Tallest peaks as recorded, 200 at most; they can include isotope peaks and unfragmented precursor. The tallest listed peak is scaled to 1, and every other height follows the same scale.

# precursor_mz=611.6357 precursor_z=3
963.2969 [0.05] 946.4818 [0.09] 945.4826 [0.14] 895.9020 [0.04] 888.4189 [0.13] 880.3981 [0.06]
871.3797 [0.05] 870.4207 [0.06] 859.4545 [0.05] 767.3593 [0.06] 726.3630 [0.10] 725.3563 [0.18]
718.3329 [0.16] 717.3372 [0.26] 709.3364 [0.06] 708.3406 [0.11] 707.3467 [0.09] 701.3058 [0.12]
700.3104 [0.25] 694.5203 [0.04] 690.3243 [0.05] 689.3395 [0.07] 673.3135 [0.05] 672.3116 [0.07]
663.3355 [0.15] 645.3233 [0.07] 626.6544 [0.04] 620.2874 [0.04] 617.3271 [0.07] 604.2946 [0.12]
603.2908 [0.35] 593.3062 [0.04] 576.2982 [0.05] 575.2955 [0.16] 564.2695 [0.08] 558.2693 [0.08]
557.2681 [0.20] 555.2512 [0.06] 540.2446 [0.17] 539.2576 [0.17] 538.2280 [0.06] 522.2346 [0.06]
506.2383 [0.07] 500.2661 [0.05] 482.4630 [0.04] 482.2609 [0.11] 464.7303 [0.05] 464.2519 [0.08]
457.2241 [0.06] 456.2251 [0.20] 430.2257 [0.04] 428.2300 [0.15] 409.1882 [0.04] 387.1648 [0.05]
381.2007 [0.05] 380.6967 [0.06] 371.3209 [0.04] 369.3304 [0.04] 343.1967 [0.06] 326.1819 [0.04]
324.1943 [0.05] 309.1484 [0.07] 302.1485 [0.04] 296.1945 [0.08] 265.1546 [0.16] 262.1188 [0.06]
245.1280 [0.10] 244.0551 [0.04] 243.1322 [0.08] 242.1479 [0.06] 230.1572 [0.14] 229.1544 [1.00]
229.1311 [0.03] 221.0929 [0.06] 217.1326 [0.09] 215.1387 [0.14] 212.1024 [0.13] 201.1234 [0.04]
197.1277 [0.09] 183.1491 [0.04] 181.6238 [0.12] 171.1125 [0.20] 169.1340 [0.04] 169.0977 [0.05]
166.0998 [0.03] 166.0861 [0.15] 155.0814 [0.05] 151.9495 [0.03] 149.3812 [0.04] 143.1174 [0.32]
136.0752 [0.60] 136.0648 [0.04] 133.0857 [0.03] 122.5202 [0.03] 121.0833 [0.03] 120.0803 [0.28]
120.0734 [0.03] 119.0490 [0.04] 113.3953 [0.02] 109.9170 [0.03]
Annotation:
- immonium F, 120.0803
- immonium F M+1, 121.0833
- immonium Y, 136.0752
- a2, 143.1174
- int(PG), 155.0814
- int(PA), 169.0977
- b2, 171.1125
- int(NP), 212.1024
- int(PF-CO), 217.1326
- y2, 229.1544
- y2 M+1, 230.1572
- b3, 242.1479
- int(PF), 245.1280
- int(FN), 262.1188
- int(GPF), 302.1485
- y3, 343.1967
- int(FFN), 409.1882
- int(PGGPF), 456.2251
- int(PGGPF) M+1, 457.2241
- int(PFFN), 506.2383
- b7-H2O, 539.2576
- b7-NH3, 540.2446
- b7, 557.2681
- b7 M+1, 558.2693
- int(PFFNP), 603.2908
- int(PFFNP) M+1, 604.2946
- b9-H2O, 707.3467
- b9, 725.3563
- b9 M+1, 726.3630
- b10, 888.4189
- y9, 945.4826
- y9 M+1, 946.4818
Call: GLAGSGNPAYPGGPFFNPL (probable)
Modified residues: none
Elemental formula: C86H121N21O24
Matched intensity: 53%
From protein: Photosystem I chlorophyll a/b-binding protein 3-1, chloroplastic (LHCA3, Q9SY97)
Location: 191-209
Species: Arabidopsis thaliana
Measured neutral mass: 1831.885 Da
Peptide ends: one end was not made by the enzyme

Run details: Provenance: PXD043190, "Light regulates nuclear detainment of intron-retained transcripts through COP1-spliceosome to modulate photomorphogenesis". The sample is from Arabidopsis thaliana. Sample details: genotype: DCS2 overexpression (YFP tag); treatment: immunoprecipitation bait DCS2 (YFP tag). Enzymatic digestion was performed using trypsin. Instrument = Orbitrap Fusion; fragmentation = HCD.